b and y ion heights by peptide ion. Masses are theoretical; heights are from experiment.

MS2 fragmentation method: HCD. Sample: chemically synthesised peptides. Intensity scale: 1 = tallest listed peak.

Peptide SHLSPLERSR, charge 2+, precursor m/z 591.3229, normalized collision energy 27
175.119,0.38 <y_1>|225.098,1.00 <b_2>
338.182,0.64 <b_3>|422.735,0.18 <y_7^2>
425.214,0.31 <b_4>|479.277,0.24 <y_8^2>
757.432,0.46 <y_6>|764.394,0.32 <b_7>
844.464,0.43 <y_7>|957.548,0.37 <y_8>

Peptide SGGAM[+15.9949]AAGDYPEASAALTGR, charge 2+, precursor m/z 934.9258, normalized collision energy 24
175.119,0.02 <y_1>|202.082,0.03 <b_3>
232.140,0.14 <y_2>|273.119,0.07 <b_4>
333.188,0.21 <y_3>|420.155,0.16 <b_5>
446.272,0.14 <y_4>|491.192,0.22 <b_6>
517.309,0.11 <y_5>|562.229,0.38 <b_7>
588.346,0.09 <y_6>|619.250,0.05 <b_8>
675.378,0.14 <y_7>|725.352,0.01 <y_15^2>
734.277,0.22 <b_9>|746.416,0.08 <y_8>
798.870,0.09 <y_16^2>|834.388,0.02 <y_17^2>
862.899,0.03 <y_18^2>|875.458,0.04 <y_9>
891.410,0.01 <y_19^2>|897.341,0.32 <b_10>
972.511,1.00 <y_10>|994.393,0.01 <b_11>
1123.436,0.03 <b_12>|1135.574,0.36 <y_11>
1194.473,0.04 <b_13>|1250.601,0.12 <y_12>
1281.505,0.01 <b_14>|1307.623,0.65 <y_13>
1352.542,0.02 <b_15>|1378.660,0.32 <y_14>
1423.579,0.03 <b_16>|1449.697,0.19 <y_15>
1536.663,0.03 <b_17>|1596.732,0.02 <y_16>
1637.711,0.02 <b_18>

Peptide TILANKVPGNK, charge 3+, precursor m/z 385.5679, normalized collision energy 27
147.113,0.16 <y_1>|208.119,0.11 <y_4^2>
215.139,0.32 <b_2>|261.156,0.08 <y_2>
318.177,0.09 <y_3>|321.700,0.03 <y_6^2>
328.223,0.03 <b_3>|378.722,0.19 <y_7^2>
414.240,0.32 <y_8^2>|415.230,1.00 <y_4>
470.782,0.85 <y_9^2>|514.298,0.18 <y_5>
527.324,0.11 <y_10^2>|642.393,0.08 <y_6>
756.436,0.15 <y_7>|827.473,0.08 <y_8>

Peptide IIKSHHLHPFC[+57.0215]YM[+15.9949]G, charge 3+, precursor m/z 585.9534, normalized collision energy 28
223.075,0.25 <y_2>|227.175,0.12 <b_2>
355.270,0.01 <b_3>|358.714,0.02 <b_6^2>
386.138,0.04 <y_3>|415.256,0.01 <b_7^2>
442.302,0.02 <b_4>|483.785,0.22 <b_8^2>
532.312,0.01 <b_9^2>|546.169,0.02 <y_4>
579.361,0.03 <b_5>|589.250,0.01 <y_9^2>
605.846,0.17 <b_10^2>|685.861,1.00 <b_11^2>
716.420,0.02 <b_6>|765.342,0.08 <y_12^2>
767.393,0.67 <b_12^2>|790.290,0.04 <y_6>
821.885,0.03 <y_13^2>|829.504,0.05 <b_7>
840.911,0.02 <b_13^2>|966.563,0.13 <b_8>

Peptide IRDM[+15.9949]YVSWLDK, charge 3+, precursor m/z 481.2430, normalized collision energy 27
147.113,0.06 <y_1>|193.113,0.01 <b_3^2>
262.140,0.17 <y_2>|266.631,0.08 <b_4^2>
270.192,0.02 <b_2>|281.155,0.01 <y_4^2>
324.671,0.04 <y_5^2>|348.163,0.09 <b_5^2>
374.205,0.02 <y_6^2>|375.224,0.21 <y_3>
385.219,0.04 <b_3>|397.697,0.02 <b_6^2>
441.213,0.04 <b_7^2>|455.737,0.01 <y_7^2>
532.255,0.32 <b_4>|534.253,0.01 <b_8^2>
561.303,0.15 <y_4>|648.335,1.00 <y_5>
664.819,0.04 <y_10^2>|695.318,0.67 <b_5>
747.404,0.12 <y_6>|794.387,0.06 <b_6>
881.419,0.02 <b_7>|910.467,0.02 <y_7>
1067.498,0.01 <b_8>

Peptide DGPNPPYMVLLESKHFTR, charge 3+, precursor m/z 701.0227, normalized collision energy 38
173.056,0.07 <b_2>|175.119,1.00 <y_1>
270.108,0.11 <b_3>|276.167,0.19 <y_2>
280.651,0.14 <y_4^2>|388.214,0.07 <y_6^2>
423.235,0.31 <y_3>|481.204,0.06 <b_5>
509.277,0.15 <y_8^2>|560.294,0.75 <y_4>
565.819,0.13 <y_9^2>|615.354,0.19 <y_10^2>
680.874,0.17 <y_11^2>|688.389,0.14 <y_5>
762.406,0.11 <y_12^2>|775.421,0.46 <y_6>
810.932,0.30 <y_13^2>|859.458,0.55 <y_14^2>
904.464,0.53 <y_7>|1017.548,0.56 <y_8>
1130.632,0.63 <y_9>|1229.700,0.58 <y_10>
1360.741,0.14 <y_11>